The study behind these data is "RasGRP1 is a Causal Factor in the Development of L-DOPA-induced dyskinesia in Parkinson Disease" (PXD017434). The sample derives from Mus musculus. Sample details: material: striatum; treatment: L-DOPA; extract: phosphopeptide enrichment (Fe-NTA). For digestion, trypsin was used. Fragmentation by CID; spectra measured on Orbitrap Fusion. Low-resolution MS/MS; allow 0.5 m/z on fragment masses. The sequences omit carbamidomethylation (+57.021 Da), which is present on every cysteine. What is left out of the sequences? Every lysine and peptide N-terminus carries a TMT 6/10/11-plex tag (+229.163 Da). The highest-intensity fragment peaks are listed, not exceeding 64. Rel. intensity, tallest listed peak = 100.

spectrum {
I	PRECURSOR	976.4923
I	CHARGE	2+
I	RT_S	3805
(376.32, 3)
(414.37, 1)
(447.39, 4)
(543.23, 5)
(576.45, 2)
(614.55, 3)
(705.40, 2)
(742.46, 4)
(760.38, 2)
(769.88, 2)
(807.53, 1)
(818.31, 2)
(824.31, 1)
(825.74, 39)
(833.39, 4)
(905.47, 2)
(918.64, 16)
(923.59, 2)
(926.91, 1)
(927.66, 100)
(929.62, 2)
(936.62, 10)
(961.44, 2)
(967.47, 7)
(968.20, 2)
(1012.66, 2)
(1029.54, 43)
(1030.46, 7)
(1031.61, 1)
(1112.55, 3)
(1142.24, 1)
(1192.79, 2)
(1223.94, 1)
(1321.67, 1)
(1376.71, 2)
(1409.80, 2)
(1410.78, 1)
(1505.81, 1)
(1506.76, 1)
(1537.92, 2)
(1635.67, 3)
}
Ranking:
- SPEAQT[Phospho]PVQEEAK (prob. 99%)
Mods: phosphorylation on T6
Calculated mass: 1950.9705 Da
Error: -0.2 ppm
Protein: Neurofilament heavy polypeptide (Nefh, P19246)
Location: 834-846
Taxon: Mus musculus
Stretches of unproven order: P2-E3, P7-V8
Ions assigned: 376.32 (y1) | 447.39 (y2) | 543.23 (b3) | 576.45 (y3) | 614.55 (b4) | 705.40 (y4) | 742.46 (b5) | 818.31 (y12++) | 825.74 (b6-H3PO4) | 833.39 (y5) | 905.47 (b6-H2O) | 927.66 (parent-H3PO4++) | 967.47 (parent-H2O++) | 1029.54 (y7) | 1030.46 (y7 isotope) | 1112.55 (y8-H3PO4) | 1192.79 (y8-H2O) | 1376.71 (b10) | 1505.81 (b11) | 1506.76 (b11 isotope) | 1537.92 (y12-H3PO4) | 1635.67 (y12)